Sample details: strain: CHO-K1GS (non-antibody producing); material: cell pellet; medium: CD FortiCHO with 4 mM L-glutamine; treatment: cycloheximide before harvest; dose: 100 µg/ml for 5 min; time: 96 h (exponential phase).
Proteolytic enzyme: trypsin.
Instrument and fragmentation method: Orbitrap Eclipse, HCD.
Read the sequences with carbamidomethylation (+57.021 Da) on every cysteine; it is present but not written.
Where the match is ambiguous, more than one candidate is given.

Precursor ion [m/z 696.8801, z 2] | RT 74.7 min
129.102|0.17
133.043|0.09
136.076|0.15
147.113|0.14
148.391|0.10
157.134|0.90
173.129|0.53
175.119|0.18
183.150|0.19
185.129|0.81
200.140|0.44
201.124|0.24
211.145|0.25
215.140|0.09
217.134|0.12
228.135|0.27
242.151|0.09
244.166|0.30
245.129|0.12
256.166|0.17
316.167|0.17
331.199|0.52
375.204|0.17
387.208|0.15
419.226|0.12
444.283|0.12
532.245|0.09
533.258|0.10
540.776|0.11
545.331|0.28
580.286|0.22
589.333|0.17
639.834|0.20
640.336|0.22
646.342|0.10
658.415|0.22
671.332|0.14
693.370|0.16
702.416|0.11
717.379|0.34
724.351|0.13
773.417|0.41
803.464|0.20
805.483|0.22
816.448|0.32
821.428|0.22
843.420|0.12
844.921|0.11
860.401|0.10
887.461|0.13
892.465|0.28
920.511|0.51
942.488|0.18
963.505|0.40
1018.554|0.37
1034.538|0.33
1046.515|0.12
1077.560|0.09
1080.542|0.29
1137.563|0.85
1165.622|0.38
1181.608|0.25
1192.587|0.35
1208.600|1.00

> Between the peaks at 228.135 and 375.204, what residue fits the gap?
The gap equals 147.069 and corresponds to phenylalanine (F), which has a residue mass of 147.068.

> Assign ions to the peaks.
129.102 [y1-H2O]; 147.113 [y1]; 200.140 [a2]; 228.135 [b2]; 375.204 [b3]; 419.226 [y4]; 589.333 [y6]; 702.416 [y7]; 803.464 [y8]; 1018.554 [y10]; 1165.622 [y11]

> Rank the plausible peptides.
1) NLFSQTLGLGSQK: 98%
Probable co-eluting peptide: LPFAAAQIGNSFR (2+), giving 175.119 [y1]; 211.145 [b2]; 580.286 [y5]; 693.370 [y6]; 821.428 [y7]; 892.465 [y8]; 963.505 [y9]; 1034.538 [y10]; 1181.608 [y11]